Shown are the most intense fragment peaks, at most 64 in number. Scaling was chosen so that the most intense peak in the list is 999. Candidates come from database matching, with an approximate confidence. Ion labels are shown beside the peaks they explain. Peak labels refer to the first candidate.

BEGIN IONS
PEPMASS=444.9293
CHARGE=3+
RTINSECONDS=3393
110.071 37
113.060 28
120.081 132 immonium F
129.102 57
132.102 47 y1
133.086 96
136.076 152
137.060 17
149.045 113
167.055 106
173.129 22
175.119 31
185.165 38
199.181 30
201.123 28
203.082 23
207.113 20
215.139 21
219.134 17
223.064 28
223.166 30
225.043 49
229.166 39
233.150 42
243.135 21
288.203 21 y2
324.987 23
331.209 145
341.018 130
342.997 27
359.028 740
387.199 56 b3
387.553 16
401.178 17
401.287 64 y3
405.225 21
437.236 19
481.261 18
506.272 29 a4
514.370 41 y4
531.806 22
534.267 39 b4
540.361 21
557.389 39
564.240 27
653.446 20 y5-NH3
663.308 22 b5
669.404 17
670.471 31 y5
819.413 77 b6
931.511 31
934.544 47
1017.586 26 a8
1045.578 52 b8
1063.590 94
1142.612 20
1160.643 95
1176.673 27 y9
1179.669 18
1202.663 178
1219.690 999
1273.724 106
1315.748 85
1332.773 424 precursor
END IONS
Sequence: RETFERILRL
Assignment confidence: 0.90
Lower-ranked matches: n/a
Molecular formula: C59H101N19O16
Calculated mass: 1331.7674 Da
Precursor mass error: -1.0 ppm
Matched intensity: 22%
Cleavages seen: 8 of 9
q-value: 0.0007
From protein: WW domain-binding protein 11 (WBP11, Q9Y2W2)
Position in protein: 86-95
Taxon: Homo sapiens
Neutral mass: 1331.766 Da

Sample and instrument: This sample is of Homo sapiens origin. Conditions of this sample: material: lung tumor tissue; clinical group: non-small cell lung carcinoma; extract: MHC class I immunoprecipitation (W6/32), eluted peptides. Undigested sample; no protease applied. Instrument of acquisition: orbitrap.